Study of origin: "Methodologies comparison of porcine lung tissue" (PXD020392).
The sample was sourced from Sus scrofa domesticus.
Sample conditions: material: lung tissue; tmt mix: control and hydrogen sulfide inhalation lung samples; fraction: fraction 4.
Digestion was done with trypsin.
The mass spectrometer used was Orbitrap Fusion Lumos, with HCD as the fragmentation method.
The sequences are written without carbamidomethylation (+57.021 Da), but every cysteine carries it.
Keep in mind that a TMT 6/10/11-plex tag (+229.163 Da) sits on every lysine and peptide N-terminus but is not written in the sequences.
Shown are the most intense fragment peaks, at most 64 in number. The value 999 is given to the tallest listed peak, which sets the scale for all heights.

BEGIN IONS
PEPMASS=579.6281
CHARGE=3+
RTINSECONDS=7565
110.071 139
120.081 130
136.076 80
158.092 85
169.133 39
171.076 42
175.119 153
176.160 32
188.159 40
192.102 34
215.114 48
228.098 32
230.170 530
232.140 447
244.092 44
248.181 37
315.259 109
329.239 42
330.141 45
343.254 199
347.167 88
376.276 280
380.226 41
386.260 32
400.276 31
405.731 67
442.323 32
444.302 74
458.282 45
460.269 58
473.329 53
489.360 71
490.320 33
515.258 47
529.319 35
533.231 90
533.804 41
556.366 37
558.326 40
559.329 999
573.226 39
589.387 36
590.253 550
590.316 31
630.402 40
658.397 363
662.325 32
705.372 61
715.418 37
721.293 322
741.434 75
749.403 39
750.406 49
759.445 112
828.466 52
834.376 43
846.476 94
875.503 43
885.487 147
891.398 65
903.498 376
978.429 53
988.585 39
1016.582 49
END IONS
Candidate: ITDVTSGLMGGEDGR
Certainty: very strong
Chemical formula: C68[13C]4H122N19[15N]O27S; Calculated monoisotopic mass: 1735.8614 Da; Mass error: +0.6 ppm; Share of listed intensity explained: 74%; Bonds covered: 13 of 14; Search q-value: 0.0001
Ion assignments: 559.329 b3, 590.253 y6, 230.170 tag ion, 232.140 y2, 903.498 b7, 658.397 b4, 721.293 y7, 343.254 b1, 175.119 y1, 885.487 b7-H2O, 759.445 b5, 315.259 a1, 846.476 b6, 533.231 y5, 347.167 y3, 158.092 y1-NH3, 741.434 b5-H2O, 444.302 b2, 891.398 y9, 978.429 y10, 828.466 b6-H2O, 1016.582 b8, 215.114 y2-NH3, 330.141 y3-NH3, 244.092 internal-GGE, 834.376 y8, 875.503 a7, 630.402 a4, 988.585 a8, 573.226 y6-NH3